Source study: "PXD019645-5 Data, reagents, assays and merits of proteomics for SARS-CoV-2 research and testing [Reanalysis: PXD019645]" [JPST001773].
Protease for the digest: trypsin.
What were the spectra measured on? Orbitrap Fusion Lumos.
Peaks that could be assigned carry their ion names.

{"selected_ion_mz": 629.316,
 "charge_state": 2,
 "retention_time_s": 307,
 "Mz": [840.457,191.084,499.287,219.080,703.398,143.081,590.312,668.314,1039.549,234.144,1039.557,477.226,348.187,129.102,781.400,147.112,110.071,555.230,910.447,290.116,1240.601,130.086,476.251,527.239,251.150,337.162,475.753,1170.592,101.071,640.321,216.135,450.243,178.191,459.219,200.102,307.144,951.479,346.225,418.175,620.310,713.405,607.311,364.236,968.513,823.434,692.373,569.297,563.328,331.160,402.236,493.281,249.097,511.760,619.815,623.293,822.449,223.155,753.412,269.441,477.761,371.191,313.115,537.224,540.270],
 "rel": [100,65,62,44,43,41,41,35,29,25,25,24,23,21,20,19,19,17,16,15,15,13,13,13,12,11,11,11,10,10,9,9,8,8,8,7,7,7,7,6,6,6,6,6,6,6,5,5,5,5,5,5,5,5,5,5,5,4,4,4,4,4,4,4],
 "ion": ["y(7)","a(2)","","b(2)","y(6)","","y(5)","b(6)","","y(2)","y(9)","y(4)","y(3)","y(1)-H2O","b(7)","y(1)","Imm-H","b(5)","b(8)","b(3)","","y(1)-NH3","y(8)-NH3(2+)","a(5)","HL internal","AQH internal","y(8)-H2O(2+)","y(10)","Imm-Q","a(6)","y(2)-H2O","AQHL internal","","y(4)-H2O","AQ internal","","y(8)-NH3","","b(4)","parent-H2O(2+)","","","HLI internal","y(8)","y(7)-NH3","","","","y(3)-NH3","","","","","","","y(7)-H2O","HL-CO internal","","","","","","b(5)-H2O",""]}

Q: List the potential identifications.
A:
1. SMAQHLIENSK (0.99)

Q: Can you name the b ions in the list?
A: b2, b3, b4, b5, b6, b7 and b8.

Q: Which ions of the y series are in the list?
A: y1, y2, y3, y4, y5, y6, y7, y8, y9 and y10.

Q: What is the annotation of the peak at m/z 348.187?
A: The ion y(3) accounts for m/z 348.187: the last 3 residues (NSK), charge 1+.

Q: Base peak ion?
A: m/z 840.457 is identified as y(7), representing the last 7 residues (HLIENSK), charge 1+.